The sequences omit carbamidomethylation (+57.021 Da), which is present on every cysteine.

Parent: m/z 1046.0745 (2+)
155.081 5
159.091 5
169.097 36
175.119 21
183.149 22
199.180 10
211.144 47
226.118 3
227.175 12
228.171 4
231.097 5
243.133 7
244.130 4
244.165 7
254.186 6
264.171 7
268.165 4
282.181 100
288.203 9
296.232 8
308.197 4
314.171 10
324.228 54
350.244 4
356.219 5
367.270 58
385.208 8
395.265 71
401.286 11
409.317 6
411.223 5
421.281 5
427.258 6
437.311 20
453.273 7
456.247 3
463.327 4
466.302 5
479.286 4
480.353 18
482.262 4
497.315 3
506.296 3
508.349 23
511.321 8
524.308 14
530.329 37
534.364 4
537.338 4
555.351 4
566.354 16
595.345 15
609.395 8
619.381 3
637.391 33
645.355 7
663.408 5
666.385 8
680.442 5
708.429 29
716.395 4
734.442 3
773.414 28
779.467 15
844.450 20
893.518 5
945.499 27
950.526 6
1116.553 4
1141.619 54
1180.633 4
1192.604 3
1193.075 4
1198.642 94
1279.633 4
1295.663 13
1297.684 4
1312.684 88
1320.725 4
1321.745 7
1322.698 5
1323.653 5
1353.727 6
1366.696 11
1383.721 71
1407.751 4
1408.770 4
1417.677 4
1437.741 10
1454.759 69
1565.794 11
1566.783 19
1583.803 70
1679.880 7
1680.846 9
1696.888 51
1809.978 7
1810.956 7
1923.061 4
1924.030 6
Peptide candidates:
- APLIIEAANGPVTAGADEILR | 99%
PTMs: none
Chemical formula: C92H155N25O30
Monoisotopic mass: 2090.1372 Da
Backbone bonds with an ion: 18 of 20
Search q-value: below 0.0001
Observed mass: 2090.134 Da
Order not fixed by the main ion series: A1-P2, P11-V12
Fragment matches:
| m/z | ion |
|---|---|
| 155.081 | internal GP |
| 169.097 | b2 |
| 175.119 | y1 |
| 183.149 | internal PL-28 |
| 199.180 | internal LI-28 |
| 211.144 | internal PL |
| 227.175 | internal LI |
| 243.133 | internal IE |
| 254.186 | a3 |
| 264.171 | b3-18 |
| 282.181 | b3 |
| 288.203 | y2 |
| 314.171 | internal IEA |
| 324.228 | internal PLI |
| 356.219 | internal IIE |
| 367.270 | a4 |
| 385.208 | internal IEAA |
| 395.265 | b4 |
| 401.286 | y3 |
| 427.258 | internal IIEA |
| 437.311 | internal PLII |
| 480.353 | a5 |
| 508.349 | b5 |
| 530.329 | y4 |
| 566.354 | internal PLIIE |
| 609.395 | a6 |
| 619.381 | b6-18 |
| 637.391 | b6 |
| 645.355 | y5 |
| 708.429 | b7 |
| 716.395 | y6 |
| 773.414 | y7 |
| 779.467 | b8 |
| 844.450 | y8 |
| 945.499 | y9 |
| 950.526 | b10 |
| 1141.619 | y11 |
| 1180.633 | y12-18 |
| 1198.642 | y12 |
| 1295.663 | y13-17 |
| 1312.684 | y13 |
| 1366.696 | y14-17 |
| 1383.721 | y14 |
| 1437.741 | y15-17 |
| 1454.759 | y15 |
| 1565.794 | y16-18 |
| 1566.783 | y16-17 |
| 1583.803 | y16 |
| 1696.888 | y17 |
| 1809.978 | y18 |
| 1923.061 | y19 |

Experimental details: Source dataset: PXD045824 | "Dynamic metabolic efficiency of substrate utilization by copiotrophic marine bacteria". Organisms in this study: Alteromonas macleodii and Ruegeria pomeroyi DSS-3. Two copiotrophic marine bacteria, Ruegeria pomeroyi DSS-3 and Alteromonas macleodii MIT1002, were grown in batch culture on glucose, acetate, or both at equal carbon equivalents. Growth, uptake, respiration and gene and protein expression were followed through the growth cycle to understand determinants of bacterial growth and carbon use efficiency. Proteomes of biological triplicates were measured by label-free LC-MS/MS. The sample: strain: DSS-3; material: cells; medium: acetate. Cleavage enzyme: trypsin. Note that the instrument was Orbitrap Fusion.